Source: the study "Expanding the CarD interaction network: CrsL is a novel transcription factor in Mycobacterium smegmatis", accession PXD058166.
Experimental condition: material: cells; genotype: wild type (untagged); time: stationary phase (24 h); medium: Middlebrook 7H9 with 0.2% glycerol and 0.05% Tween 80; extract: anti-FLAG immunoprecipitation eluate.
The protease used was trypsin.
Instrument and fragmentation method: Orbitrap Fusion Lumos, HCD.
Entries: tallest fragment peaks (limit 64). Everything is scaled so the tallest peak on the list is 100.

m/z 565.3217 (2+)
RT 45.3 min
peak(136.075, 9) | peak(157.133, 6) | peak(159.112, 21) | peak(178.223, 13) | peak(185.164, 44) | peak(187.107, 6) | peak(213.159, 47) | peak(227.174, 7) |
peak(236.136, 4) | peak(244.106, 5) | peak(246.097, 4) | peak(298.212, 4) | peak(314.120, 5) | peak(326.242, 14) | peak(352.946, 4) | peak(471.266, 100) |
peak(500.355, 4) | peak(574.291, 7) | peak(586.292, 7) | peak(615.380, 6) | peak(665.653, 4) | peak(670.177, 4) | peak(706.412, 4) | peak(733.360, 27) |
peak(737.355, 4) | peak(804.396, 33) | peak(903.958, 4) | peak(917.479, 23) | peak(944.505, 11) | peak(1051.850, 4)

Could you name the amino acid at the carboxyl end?
R, arginine.

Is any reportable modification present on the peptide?
No modification to report.

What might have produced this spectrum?
VLLAFDPGAAR
Probability: 0.99

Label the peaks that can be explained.
y5 471.27, b2 213.16, a2 185.16, y8 804.40, y7 733.36, y9 917.48, b3 326.24, y6 586.29, int LL 227.17, y5++ 236.14, int LLA 298.21

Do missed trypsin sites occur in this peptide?
No, none.

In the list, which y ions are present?
y5, y6, y7, y8 and y9.

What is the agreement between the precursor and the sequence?
The calculated m/z comes out at 565.3218, for an error of -0.3 ppm.

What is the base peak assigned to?
mz=471.266; ion=y5; description=the last 5 residues (PGAAR), charge 1+